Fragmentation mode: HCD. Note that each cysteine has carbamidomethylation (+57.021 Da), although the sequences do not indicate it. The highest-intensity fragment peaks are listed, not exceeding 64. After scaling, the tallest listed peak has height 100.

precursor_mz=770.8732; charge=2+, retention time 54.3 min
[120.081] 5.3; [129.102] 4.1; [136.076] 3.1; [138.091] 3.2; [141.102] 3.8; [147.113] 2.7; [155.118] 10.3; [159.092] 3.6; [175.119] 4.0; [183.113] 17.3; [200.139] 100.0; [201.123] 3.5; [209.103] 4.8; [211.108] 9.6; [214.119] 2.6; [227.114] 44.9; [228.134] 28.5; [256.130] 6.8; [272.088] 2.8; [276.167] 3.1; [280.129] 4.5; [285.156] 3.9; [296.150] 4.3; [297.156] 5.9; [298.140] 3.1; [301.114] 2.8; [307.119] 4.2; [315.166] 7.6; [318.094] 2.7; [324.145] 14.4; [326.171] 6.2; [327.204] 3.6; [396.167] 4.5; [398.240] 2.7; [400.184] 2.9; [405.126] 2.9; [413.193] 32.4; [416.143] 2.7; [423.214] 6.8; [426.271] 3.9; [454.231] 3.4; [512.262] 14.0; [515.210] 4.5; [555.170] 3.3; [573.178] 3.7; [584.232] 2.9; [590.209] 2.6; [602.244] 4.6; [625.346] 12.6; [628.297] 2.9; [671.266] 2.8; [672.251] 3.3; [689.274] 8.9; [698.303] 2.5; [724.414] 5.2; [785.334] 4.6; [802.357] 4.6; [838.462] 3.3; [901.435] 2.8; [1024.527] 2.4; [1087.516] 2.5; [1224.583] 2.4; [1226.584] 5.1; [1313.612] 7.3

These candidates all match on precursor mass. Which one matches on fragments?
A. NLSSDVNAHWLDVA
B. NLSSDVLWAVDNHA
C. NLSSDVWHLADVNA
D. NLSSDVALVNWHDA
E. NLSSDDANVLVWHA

E, peptide NLSSDDANVLVWHA. Counting the matched b and y ions gives 5 for A, 6 for B, 6 for C, 5 for D and 11 for E.

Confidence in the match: 99%
Peak identities: W immonium at 159.092 | int. LS-H2O at 183.113 | a2 at 200.139 | int. LS at 201.123 | y2-H2O at 209.103 | b2-NH3 at 211.108 | int. NV at 214.119 | y2 at 227.114 | b2 at 228.134 | int. ANV at 285.156 | int. WH-CO at 296.150 | b3-H2O at 297.156 | b3-NH3 at 298.140 | int. DAN at 301.114 | b3 at 315.166 | int. SDD at 318.094 | int. WH at 324.145 | int. NVL at 327.204 | int. ANVL at 398.240 | int. DANV at 400.184 | int. SSDD at 405.126 | y3 at 413.193 | int. DDAN at 416.143 | int. VWH at 423.214 | int. NVLV at 426.271 | y4 at 512.262 | y5 at 625.346 | y6 at 724.414 | y7 at 838.462 | y9 at 1024.527 | y11 at 1226.584 | y12 at 1313.612